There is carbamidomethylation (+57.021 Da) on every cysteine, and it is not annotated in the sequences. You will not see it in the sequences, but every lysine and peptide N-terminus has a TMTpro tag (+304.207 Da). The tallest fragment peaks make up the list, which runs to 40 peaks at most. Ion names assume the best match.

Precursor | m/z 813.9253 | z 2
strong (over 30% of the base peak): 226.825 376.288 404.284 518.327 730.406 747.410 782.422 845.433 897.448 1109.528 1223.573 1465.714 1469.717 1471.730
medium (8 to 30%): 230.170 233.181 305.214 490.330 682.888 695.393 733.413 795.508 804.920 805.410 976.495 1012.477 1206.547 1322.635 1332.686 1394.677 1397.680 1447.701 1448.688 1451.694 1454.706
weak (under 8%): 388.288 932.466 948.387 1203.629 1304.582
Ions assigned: 695.393 = y3; 782.422 = y4; 897.448 = y5; 1012.477 = y6; 1109.528 = y7; 1223.573 = y8; 404.284 = b1; 518.327 = b2; 730.406 = b4; 845.433 = b5; 932.466 = b6; 682.888 = b7++; 747.410 = b8++; 1206.547 = y8-NH3; 376.288 = a1; 490.330 = a2; 804.920 = precursor-H2O++; 805.410 = precursor-NH3++; 976.495 = internal PDDSKE; 305.214 = whole tag
ID: VNPDDSKED
Certainty: 0.99
Molecular formula: C56[13C]14H113N13[15N]4O26 | Precursor error: -2.0 ppm | Intensity explained: 62% | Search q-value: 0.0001 | Neutral mass: 1625.836 Da

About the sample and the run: The protein sample was treated with trypsin for digestion. MS used: Orbitrap Fusion Lumos.